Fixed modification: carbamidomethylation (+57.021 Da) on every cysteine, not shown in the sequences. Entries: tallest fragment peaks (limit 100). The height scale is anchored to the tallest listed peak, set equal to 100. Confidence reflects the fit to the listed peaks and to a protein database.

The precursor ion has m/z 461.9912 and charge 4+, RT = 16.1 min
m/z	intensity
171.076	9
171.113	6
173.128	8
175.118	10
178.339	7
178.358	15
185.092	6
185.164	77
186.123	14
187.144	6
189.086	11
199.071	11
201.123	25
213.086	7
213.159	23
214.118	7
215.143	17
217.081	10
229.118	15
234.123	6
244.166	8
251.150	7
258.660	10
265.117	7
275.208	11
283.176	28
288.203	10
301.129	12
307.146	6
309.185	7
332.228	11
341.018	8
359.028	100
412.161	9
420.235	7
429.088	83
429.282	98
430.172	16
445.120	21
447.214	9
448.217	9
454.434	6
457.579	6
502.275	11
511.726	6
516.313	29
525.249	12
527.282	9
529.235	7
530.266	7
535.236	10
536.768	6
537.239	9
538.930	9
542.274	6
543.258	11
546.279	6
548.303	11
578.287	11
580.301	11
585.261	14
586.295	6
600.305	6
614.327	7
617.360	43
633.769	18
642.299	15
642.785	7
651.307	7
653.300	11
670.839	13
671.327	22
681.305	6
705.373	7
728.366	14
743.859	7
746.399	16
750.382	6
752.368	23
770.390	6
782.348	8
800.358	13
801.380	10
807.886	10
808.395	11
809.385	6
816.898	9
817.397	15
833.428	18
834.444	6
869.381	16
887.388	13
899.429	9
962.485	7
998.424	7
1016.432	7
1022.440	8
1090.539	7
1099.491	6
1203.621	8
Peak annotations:
y2 +KK	275.208
y3 +G	332.228
y4 +P	429.282
y4^2+	215.143
y5 +S	516.313
y5^2+	258.660
y6 +T	617.360
y6^2+	309.185
y7 +E	746.399
y8 +S	833.428
y9 +E	962.485
y10 +Q	1090.539
y11 +I	1203.621
y12^2+ +H	670.839
y13^2+ +Y	752.368
y14^2+ +E	816.898
b2 +IV	213.159
y10-18^2+	536.768
y13-17^2+	743.859
y14-18^2+	807.886
y14-17^2+	808.395
a2	185.164
int. PGK	283.176
int. EYH-18	412.161
int. EYH	430.172
int. YHIQ	542.274
int. EYHI	543.258
y14^2+ isotope	817.397
Rank 1: IVEYHIQESETSPGKK
Confidence in the match: 0.99
Modifications: none
Formula: C81H129N21O28
Calculated monoisotopic mass: 1843.9316 Da
Intensity explained: 39%
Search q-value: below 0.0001
Taxon: Arabidopsis thaliana

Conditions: Origin (species): Arabidopsis thaliana. Sample details: material: whole seedlings; time: 11 days old. The sample was digested using trypsin. Instrument = Orbitrap Fusion Lumos; fragmentation = HCD.